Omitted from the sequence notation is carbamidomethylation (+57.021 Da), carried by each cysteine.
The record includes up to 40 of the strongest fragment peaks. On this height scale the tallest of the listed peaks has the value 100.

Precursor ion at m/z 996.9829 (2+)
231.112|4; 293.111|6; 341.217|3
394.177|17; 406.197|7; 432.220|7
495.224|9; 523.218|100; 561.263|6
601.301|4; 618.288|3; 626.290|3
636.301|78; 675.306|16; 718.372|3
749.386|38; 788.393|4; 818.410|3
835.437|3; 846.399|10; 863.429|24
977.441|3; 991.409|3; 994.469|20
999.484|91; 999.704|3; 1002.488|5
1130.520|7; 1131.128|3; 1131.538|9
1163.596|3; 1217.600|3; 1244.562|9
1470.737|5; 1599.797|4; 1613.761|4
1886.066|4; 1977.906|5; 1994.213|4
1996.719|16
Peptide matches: not identified

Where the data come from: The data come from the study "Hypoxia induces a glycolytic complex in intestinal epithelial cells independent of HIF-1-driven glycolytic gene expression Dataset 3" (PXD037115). Sample: Homo sapiens. Sample conditions: strain: Caco-2; material: cells. Protease for the digest: trypsin. Spectra from Q Exactive. Fragments with a clear isotope pattern were recalculated as singly charged ions.